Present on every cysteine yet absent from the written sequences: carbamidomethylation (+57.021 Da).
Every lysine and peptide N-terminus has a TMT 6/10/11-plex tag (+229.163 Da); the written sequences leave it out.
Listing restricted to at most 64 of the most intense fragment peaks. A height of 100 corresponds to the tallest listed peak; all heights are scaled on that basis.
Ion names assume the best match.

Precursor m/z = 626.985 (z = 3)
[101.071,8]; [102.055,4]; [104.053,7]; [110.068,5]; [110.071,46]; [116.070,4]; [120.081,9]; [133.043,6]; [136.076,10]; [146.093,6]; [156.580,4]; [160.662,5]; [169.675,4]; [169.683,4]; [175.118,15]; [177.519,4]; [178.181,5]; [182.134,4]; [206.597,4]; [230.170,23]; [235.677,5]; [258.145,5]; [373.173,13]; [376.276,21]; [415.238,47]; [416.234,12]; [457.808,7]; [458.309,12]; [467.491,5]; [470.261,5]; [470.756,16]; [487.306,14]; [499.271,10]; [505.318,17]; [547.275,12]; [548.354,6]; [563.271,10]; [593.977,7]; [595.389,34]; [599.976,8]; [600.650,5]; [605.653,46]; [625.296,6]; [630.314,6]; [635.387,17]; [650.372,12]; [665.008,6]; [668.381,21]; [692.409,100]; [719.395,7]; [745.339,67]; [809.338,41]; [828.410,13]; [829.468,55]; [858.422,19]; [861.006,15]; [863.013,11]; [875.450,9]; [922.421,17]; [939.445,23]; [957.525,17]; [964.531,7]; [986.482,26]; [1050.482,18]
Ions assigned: imm(Q) (101.071), imm(E) (102.055), imm(M) (104.053), imm(H) (110.071), imm(F) (120.081), y1 (175.118), whole tag (230.170), internal-GSL (258.145), y7++ (415.238), b2 (416.234), y8-H2O++ (470.261), y8-NH3++ (470.756), b3 (547.275), y4 (548.354), prec-CH4SO+++ (605.653), b4-CH4SO (630.314), y5 (635.387), y6 (692.409), b5-CH4SO (745.339), b5 (809.338), y7 (829.468), b6-CH4SO (858.422), b6 (922.421), y8 (957.525), b7-CH4SO (986.482), b7 (1050.482)
Ranking: {"GEMM[+15.9949]DLQHGSLFLR": 0.70, "GEM[+15.9949]MDLQHGSLFLR": 0.30}
The doubt is over which residue is modified.
Protein: L-lactate dehydrogenase (LDHA, A0ABI7YCM0) | Neutral mass: 1877.933 Da

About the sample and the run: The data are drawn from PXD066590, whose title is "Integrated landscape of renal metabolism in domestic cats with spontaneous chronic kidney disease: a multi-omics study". The sample comes from Felis catus. Sample conditions: material: kidney medulla. For digestion, trypsin was used. The peptides were measured on Orbitrap Fusion Lumos.